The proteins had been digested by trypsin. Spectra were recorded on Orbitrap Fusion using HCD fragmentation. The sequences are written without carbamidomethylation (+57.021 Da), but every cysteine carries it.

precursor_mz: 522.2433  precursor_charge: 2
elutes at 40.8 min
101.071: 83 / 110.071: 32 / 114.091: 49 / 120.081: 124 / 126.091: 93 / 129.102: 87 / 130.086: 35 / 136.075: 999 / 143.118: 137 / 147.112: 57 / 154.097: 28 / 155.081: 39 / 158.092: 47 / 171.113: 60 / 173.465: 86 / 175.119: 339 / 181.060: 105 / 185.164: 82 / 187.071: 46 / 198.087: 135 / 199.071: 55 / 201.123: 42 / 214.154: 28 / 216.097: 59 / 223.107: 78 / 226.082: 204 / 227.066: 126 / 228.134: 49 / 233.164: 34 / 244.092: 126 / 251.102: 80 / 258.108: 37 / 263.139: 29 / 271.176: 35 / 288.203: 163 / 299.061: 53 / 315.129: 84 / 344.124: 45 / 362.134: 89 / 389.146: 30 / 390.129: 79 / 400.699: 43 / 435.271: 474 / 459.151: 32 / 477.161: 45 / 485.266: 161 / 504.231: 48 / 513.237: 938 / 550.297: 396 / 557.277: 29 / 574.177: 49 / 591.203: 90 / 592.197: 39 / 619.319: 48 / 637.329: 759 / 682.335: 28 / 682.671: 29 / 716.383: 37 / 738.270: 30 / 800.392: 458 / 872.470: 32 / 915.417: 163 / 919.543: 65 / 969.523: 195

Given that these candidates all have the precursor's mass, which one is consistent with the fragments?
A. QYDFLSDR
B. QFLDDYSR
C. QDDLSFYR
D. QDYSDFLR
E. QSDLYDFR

Chosen: D (QDYSDFLR). Matched b and y ions stand at 3 for A, 2 for B, 5 for C, 9 for D and 3 for E.

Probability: 99%
Explained peaks:
101.071 → a(1)
120.081 → imm F
136.075 → imm Y
158.092 → y(1)-NH3
175.119 → y(1)
216.097 → a(2)
223.107 → internal YS-CO
226.082 → b(2)-H2O
227.066 → b(2)-NH3
244.092 → b(2)
251.102 → internal YS
271.176 → y(2)-NH3
288.203 → y(2)
389.146 → b(3)-H2O
390.129 → b(3)-NH3
400.699 → y(6)^2+
435.271 → y(3)
477.161 → b(4)-NH3
513.237 → precursor-H2O^2+
550.297 → y(4)
591.203 → b(5)-H2O
619.319 → y(5)-H2O
637.329 → y(5)
738.270 → b(6)-H2O
800.392 → y(6)
915.417 → y(7)